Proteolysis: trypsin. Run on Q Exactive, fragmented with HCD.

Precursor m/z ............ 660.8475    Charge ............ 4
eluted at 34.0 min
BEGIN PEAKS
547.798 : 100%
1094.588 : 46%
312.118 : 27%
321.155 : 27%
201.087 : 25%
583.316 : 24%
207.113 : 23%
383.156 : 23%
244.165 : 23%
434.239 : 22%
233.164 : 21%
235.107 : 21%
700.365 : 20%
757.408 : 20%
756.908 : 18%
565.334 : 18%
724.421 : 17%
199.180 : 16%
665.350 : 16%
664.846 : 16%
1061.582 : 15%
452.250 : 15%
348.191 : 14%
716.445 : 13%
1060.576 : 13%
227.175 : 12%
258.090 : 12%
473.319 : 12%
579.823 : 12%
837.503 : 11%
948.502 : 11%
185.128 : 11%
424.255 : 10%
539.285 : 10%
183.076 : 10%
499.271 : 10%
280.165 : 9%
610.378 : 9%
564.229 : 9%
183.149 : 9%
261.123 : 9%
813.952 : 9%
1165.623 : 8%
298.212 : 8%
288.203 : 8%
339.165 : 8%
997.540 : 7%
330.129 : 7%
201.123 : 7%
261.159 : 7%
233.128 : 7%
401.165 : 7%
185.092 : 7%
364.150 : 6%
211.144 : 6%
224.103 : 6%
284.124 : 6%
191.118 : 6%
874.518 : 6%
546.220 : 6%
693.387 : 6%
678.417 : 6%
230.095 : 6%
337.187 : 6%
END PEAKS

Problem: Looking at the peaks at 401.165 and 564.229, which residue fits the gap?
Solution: A gap of 163.064 fits tyrosine (Y), residue mass 163.063.

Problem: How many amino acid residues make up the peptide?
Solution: The peptide has 24 residues.

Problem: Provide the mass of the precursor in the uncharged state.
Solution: Using (m/z − 1.00728) × 4, the mass is 2639.361 Da.

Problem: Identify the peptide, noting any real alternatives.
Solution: EAEAYPGPSLIIAYAPC[Carbamidomethyl]INHGLKR
Conf.: confident

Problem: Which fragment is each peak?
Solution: 547.80 y9++; 1094.59 y9; 312.12 b3-H2O; 201.09 b2; 583.32 y10++; 207.11 internal AY-CO; 383.16 b4-H2O; 235.11 internal AY; 700.37 y12++; 757.41 y13++ 13C; 756.91 y13++; 565.33 internal PGPSLI; 724.42 y6; 199.18 internal LI-CO; 665.35 y11++ 13C; 664.85 y11++; 452.25 internal PGPSL; 348.19 internal IAY; 227.18 internal LI; 258.09 internal PC[Carbamidomethyl]; 473.32 y4; 837.50 y7; 185.13 internal IA; 539.29 y9-NH3++; 183.08 b2-H2O; 499.27 y8++; 610.38 y5; 564.23 b5; 261.12 internal YP; 1165.62 y10; 298.21 internal IIA; 339.17 internal PGPS; 997.54 y8; 330.13 b3; 201.12 internal SL; 233.13 internal YP-CO; 401.17 b4; 185.09 internal PS; 364.15 internal EAY; 546.22 b5-H2O; 230.10 internal PC[Carbamidomethyl]-CO

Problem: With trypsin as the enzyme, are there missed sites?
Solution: 1 (after K23).

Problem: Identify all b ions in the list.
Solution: b2, b3, b4 and b5.